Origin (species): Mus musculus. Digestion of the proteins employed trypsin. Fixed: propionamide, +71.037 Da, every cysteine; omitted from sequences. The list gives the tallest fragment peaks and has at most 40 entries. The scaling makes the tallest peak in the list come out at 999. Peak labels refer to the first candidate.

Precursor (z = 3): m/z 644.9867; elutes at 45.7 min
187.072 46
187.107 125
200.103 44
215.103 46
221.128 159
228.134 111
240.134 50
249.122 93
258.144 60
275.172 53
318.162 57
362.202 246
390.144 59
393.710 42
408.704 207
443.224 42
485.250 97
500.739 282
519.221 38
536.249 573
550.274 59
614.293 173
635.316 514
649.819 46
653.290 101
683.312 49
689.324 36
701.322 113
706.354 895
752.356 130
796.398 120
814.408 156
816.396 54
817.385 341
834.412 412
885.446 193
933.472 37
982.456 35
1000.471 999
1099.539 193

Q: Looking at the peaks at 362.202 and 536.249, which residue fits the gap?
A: Here the gap is 174.047, a match for cysteine (C) with propionamide with its residue mass of 174.046.

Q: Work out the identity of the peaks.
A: 275.172 y2, 362.202 y3, 536.249 y4, 635.316 y5, 318.162 y5^2+, 706.354 y6, 834.412 y7, 933.472 y8, 249.122 b2, 485.250 b4, 614.293 b5, 701.322 b6, 814.408 b7, 885.446 b8, 443.224 b8^2+, 1000.471 b9, 500.739 b9^2+, 1099.539 b10, 550.274 b10^2+, 649.819 b12^2+, 258.144 y2-NH3, 519.221 y4-NH3, 689.324 y6-NH3, 816.396 y7-H2O, 817.385 y7-NH3, 408.704 y7-H2O^2+, 683.312 b6-H2O, 796.398 b7-H2O, 982.456 b9-H2O, 221.128 a2, 187.072 internal-AD, 187.107 internal-DV-CO, 200.103 internal-QA, 215.103 internal-DV, 228.134 internal-VQ, 390.144 internal-CSQ

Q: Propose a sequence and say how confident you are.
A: TFVHESLADVQAVCSQK (high, 99%)

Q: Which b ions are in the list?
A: b2, b4, b5, b6, b7, b8, b9, b10 and b12.

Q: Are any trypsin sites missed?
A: Missed cleavages: none.

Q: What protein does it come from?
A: Ribonuclease pancreatic (RNASE1, P61823, Bos taurus), residues 71 to 87.

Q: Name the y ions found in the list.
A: y2, y3, y4, y5, y6, y7 and y8.